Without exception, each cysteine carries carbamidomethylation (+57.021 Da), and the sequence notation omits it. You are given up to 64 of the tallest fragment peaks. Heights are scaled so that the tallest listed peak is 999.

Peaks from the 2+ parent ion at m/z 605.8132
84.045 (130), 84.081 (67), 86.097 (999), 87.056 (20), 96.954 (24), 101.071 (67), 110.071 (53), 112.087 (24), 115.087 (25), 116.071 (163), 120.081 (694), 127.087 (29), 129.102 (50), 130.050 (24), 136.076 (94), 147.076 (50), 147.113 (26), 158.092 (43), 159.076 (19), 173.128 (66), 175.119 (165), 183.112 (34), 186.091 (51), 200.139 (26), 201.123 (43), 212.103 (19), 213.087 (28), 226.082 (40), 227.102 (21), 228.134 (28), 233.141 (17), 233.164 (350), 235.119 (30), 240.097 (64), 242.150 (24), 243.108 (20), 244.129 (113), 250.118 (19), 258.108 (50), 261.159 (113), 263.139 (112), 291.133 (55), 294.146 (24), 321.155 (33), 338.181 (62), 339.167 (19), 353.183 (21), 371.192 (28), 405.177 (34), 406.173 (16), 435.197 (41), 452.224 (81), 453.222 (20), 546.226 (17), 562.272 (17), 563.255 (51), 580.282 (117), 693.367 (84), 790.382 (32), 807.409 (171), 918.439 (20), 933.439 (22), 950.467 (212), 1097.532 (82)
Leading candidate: IFE(+14.02)NLQNYR
Estimated probability: 45%
Runners-up: LFE(+14.02)NLQNYR - 45%
Fragment ions under the best match: immonium Q-NH3 (84.045), immonium L/I (86.097), immonium N (87.056), immonium Q (101.071), immonium R-NH3 (112.087), immonium F (120.081), immonium Y (136.076), y1-NH3 (158.092), y1 (175.119), internal-NL-CO (200.139), internal-NL (228.134), a2 (233.164), internal-E(+14.02)N-H2O (240.097), internal-LQ (242.150), internal-QN (243.108), internal-E(+14.02)N (258.108), b2 (261.159), internal-FE(+14.02)-CO (263.139), internal-FE(+14.02) (291.133), y2-NH3 (321.155), y2 (338.181), internal-E(+14.02)NL-H2O (353.183), internal-E(+14.02)NL (371.192), internal-FE(+14.02)N (405.177), internal-QNY (406.173), y3-NH3 (435.197), y3 (452.224), y4-H2O (562.272), y4-NH3 (563.255), y4 (580.282), y5 (693.367), y6-NH3 (790.382), y6 (807.409), y7-NH3 (933.439), y7 (950.467), y8 (1097.532)

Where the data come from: Enzymatic digestion was performed using trypsin. Fragmentation type: HCD.